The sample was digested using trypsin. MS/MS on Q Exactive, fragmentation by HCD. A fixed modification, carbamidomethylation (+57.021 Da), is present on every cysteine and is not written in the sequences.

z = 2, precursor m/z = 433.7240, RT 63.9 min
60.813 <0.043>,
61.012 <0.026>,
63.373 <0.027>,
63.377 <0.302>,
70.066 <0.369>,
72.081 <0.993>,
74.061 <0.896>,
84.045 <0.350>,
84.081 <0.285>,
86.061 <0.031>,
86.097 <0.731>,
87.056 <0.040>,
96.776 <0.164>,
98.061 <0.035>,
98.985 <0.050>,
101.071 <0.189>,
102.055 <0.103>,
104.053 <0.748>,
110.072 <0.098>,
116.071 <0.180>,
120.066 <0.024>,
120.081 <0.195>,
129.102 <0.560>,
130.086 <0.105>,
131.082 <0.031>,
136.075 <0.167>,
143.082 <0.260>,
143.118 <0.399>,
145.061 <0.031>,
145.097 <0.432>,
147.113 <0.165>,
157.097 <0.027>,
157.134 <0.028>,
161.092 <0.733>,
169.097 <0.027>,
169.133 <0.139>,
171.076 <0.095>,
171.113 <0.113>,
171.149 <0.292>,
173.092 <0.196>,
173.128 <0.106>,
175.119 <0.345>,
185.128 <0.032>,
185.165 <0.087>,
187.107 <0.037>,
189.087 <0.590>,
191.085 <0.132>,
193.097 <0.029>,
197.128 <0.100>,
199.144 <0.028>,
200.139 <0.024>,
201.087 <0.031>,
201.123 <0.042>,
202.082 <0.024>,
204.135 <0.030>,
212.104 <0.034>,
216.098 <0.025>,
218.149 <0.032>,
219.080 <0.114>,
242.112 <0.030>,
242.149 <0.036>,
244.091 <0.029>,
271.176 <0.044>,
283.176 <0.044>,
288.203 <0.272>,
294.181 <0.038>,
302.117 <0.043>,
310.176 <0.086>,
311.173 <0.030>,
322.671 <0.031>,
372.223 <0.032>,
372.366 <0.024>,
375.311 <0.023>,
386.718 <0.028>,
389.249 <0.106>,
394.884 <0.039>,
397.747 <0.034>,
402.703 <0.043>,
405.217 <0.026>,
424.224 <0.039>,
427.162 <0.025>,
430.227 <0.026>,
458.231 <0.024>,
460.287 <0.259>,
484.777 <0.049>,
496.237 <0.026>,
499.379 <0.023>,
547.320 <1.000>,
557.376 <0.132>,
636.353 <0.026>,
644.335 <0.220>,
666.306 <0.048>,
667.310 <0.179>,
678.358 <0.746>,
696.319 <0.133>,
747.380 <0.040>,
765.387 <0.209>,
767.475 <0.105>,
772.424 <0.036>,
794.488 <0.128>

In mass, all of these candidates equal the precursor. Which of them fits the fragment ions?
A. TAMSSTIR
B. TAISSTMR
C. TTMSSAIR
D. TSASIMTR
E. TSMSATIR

The peptide is TSMSATIR (E).

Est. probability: 99%
Fragment matches: a1 at 74.061 | imm(L/I) at 86.097 | imm(M) at 104.053 | internal AT-CO at 145.097 | a2 at 161.092 | b2-H2O at 171.076 | internal AT at 173.092 | y1 at 175.119 | b2 at 189.087 | internal SM-CO at 191.085 | internal SM at 219.080 | y2-NH3 at 271.176 | y2 at 288.203 | b3-H2O at 302.117 | y3-NH3 at 372.223 | y3 at 389.249 | y4 at 460.287 | y5 at 547.320 | y6 at 678.358 | y7-H2O at 747.380 | y7 at 765.387